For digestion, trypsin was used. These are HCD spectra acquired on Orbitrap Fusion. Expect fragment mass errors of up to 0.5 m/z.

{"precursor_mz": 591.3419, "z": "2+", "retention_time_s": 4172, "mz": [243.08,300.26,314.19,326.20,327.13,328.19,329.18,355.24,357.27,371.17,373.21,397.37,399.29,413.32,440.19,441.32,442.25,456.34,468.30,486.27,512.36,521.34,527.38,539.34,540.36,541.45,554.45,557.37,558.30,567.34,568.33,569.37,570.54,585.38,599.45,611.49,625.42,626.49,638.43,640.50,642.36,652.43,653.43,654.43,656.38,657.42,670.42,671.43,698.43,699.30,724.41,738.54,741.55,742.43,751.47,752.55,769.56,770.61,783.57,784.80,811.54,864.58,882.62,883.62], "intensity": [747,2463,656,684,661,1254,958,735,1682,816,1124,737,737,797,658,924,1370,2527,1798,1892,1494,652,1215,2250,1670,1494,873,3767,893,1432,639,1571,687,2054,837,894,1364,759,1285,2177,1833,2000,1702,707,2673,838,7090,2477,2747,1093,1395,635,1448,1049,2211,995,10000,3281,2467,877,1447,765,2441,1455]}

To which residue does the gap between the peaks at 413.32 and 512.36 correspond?
The distance between the peaks is 99.04, which fits the residue mass of valine (V), 99.07.

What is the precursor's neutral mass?
1180.669 Da = 2 × (m/z − 1.00728).

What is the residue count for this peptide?
12 residues.

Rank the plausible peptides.
ALEGADLVIIPA
Estimated confidence: confident

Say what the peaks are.
mz,ion
300.26,y3
314.19,b3
371.17,b4
413.32,y4
442.25,b5
512.36,y5
539.34,b6-H2O
557.37,b6
558.30,b6 isotope
625.42,y6
652.43,b7-H2O
670.42,b7
671.43,b7 isotope
751.47,b8-H2O
752.55,b8-H2O isotope
769.56,b8
770.61,b8 isotope
811.54,y8
864.58,b9-H2O
882.62,b9
883.62,b9 isotope

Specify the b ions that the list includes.
b3, b4, b5, b6, b7, b8 and b9.

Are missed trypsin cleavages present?
Missed sites: 0.

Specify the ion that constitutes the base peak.
m/z 769.56 = b8; the first 8 residues (ALEGADLV), charge 1+.